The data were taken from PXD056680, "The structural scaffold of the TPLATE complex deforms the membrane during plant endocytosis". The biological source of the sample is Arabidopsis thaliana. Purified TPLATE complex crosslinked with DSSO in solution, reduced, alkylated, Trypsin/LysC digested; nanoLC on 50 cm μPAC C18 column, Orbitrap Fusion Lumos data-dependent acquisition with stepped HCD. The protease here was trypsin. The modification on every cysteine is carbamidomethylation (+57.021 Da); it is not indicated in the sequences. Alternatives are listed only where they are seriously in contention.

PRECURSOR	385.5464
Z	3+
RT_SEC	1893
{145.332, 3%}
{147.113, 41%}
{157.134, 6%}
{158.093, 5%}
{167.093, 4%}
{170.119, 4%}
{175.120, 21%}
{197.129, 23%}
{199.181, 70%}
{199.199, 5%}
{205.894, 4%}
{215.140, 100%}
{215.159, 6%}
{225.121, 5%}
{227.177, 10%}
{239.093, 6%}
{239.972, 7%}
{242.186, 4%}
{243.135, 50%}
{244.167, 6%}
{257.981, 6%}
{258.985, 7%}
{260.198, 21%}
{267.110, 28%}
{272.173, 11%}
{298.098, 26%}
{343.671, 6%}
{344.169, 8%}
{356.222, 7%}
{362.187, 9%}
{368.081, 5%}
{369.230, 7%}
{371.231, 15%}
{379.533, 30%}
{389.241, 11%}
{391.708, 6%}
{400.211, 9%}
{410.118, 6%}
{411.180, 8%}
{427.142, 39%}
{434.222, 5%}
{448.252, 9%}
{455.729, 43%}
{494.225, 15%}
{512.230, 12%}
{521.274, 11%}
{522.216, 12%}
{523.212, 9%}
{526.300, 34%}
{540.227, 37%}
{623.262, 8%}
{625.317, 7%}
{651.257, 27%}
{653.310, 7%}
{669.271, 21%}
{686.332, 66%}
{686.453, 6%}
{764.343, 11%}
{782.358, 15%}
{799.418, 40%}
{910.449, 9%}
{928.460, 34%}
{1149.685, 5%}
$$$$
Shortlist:
- IIEICHELK (high, 99%)
Mass error: +0.7 ppm
Bond coverage: 8 of 8
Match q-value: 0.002
Neutral mass: 1153.617 Da
Fragment matches: a2 (199.181), y5 (686.332), y7-18^2+ (455.729), y1 (147.113), y6 (799.418), int. CHE (427.142), int. EICH (540.227), y4 (526.300), y7 (928.460), y2 (260.198), y3-18 (371.231), y8^2+ (521.274), y3 (389.241), b2 (227.177), y6^2+ (400.211), y7-18 (910.449), int. ICH (411.180), b3 (356.222), y5^2+ (343.671), y2-18 (242.186)